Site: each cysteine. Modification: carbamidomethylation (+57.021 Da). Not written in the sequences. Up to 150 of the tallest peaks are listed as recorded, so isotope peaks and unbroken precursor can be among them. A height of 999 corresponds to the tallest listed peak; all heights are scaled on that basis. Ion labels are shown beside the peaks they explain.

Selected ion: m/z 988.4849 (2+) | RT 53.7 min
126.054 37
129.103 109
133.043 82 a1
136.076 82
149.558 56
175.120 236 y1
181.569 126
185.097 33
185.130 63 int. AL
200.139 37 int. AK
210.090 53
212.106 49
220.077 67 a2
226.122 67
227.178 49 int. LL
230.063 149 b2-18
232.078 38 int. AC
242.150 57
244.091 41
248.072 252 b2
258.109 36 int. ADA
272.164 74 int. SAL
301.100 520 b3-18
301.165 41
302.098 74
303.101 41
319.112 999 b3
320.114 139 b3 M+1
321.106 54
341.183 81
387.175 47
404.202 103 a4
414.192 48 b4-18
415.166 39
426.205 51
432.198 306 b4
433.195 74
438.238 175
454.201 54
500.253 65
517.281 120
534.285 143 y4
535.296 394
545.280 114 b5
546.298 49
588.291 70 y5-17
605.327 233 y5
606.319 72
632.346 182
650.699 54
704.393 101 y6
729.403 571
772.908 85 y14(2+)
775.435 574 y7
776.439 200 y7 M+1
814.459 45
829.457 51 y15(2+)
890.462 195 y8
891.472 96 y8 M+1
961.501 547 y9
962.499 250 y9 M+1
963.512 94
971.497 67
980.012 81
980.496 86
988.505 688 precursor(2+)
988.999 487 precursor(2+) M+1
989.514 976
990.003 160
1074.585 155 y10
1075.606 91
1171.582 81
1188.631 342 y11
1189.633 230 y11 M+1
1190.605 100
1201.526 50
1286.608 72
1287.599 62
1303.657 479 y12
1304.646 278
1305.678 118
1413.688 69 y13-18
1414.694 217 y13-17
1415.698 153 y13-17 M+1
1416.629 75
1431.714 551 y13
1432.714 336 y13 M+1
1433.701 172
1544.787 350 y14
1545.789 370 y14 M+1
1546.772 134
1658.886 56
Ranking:
1. CSALLQDNIADAVACAKR (99%)
PTMs: only the fixed ones | Monoisotopic mass: 1974.9615 Da | Cleavages seen: 14 of 17 | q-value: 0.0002 | Source protein: Lysozyme C (LYZ, P61626) | Observed mass: 1974.955 Da

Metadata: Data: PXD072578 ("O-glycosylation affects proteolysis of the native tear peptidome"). Species of origin: Homo sapiens. The sample: material: tear fluid; extract: endogenous peptides (10 kDa filtrate). Protease digestion: not performed. Instrument: Orbitrap Eclipse (fragmentation by HCD).